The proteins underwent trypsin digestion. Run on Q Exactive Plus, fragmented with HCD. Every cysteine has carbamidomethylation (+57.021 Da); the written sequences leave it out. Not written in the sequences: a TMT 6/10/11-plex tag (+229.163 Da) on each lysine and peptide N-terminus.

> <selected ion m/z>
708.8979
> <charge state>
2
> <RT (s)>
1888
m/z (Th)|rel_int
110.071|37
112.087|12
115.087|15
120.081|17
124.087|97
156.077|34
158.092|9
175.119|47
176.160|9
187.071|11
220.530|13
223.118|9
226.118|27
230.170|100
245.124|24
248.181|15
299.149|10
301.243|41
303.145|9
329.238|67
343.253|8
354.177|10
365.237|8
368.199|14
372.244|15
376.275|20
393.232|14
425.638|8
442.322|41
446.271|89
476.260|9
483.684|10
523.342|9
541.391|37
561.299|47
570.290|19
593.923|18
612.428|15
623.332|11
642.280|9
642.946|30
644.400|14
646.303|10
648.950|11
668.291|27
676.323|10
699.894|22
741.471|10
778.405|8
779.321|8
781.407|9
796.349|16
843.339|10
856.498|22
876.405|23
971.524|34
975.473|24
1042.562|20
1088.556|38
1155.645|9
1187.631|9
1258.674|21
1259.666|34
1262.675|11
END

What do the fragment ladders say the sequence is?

The neutral mass calculated from the precursor m/z 708.8979 and charge 2+ is 1415.781 Da.

y ions read from the C-terminal end; the starting point is water plus a proton (19.018):
y1 175.119: +156.101 = R
y(n) 446.271: +271.152 = an unassigned stretch
y(n) 561.299: +115.028 = D
y(n) 676.323: +115.024 = D
y(n) 876.405: +200.082 = a gap (could be A + E, in either order)
y(n) 975.473: +99.068 = V
y(n) 1088.556: +113.083 = L/I
How far from the last y ion to MH+? 328.23 = V with the terminal +229.16

The b-ion series, read from the N-terminus, with a start of 1.007 (one proton):
b1 329.238: +328.231 = V with the terminal +229.16
b2 442.322: +113.084 = L/I
b3 541.391: +99.069 = V
b4 612.428: +71.037 = A
b5 741.471: +129.043 = E
b6 856.498: +115.027 = D
b7 971.524: +115.026 = D
b8 1042.562: +71.038 = A
b9 1155.645: +113.083 = L/I
What is left from the last b ion to MH+ less water: 243.13 = a gap (could be R + S, in either order)

b 1155.645 plus y 175.119 differs from the neutral mass plus two protons by 87.03 = S

This spectrum was matched to VLVAEDDAISR, which has a computed mass of 1415.782 Da. Caveat: nothing in these steps tells L from I.

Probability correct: 99%
Assigned peaks: 112.087 is immonium R-NH3; 158.092 is y1-NH3; 175.119 is y1; 187.071 is int. DA; 230.170 is cleaved tag; 245.124 is y2-NH3; 301.243 is a1; 329.238 is b1; 442.322 is b2; 446.271 is y4; 541.391 is b3; 561.299 is y5; 612.428 is b4; 676.323 is y6; 699.894 is prec-H2O 2+; 741.471 is b5; 856.498 is b6; 876.405 is y8; 971.524 is b7; 975.473 is y9; 1042.562 is b8; 1088.556 is y10; 1155.645 is b9